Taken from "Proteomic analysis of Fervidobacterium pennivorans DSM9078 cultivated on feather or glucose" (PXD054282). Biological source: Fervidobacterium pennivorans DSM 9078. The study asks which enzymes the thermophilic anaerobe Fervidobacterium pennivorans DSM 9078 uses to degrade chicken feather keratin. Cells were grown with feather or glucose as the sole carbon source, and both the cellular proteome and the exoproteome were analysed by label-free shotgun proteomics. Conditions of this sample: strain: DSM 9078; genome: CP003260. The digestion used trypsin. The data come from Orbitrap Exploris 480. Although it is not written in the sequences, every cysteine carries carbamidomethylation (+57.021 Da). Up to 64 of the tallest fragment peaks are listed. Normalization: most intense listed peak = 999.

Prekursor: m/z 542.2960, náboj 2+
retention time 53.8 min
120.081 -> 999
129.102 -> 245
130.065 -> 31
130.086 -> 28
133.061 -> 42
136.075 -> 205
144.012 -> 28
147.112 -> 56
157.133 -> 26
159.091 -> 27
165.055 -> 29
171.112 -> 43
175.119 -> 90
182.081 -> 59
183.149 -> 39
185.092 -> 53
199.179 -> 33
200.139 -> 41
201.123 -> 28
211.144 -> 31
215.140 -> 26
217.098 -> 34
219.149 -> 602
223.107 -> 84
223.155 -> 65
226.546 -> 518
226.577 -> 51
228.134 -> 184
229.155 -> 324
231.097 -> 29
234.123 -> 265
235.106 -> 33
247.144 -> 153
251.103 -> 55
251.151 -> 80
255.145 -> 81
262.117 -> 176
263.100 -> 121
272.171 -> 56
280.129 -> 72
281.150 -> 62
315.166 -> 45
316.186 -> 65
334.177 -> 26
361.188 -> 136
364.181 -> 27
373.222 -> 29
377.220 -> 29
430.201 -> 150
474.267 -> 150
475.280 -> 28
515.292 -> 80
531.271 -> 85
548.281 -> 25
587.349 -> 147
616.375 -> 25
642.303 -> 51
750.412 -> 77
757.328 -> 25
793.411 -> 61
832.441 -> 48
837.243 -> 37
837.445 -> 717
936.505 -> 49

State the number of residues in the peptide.
Number of residues: 9.

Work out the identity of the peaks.
- 175.119: y1 +R
- 272.171: y2 +P
- 373.222: y3 +T
- 474.267: y4 +T
- 587.349: y5 +L
- 750.412: y6 +Y
- 837.445: y7 +S
- 936.505: y8 +V
- 247.144: b2 +FV
- 334.177: b3 +S
- 255.145: y2-NH3
- 219.149: a2
- 215.140: internal LT
- 223.107: internal SY-CO
- 251.103: internal SY
- 316.186: internal LTT
- 120.081: immonium F
- 136.075: immonium Y

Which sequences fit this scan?
FVSYLTTPR - 99%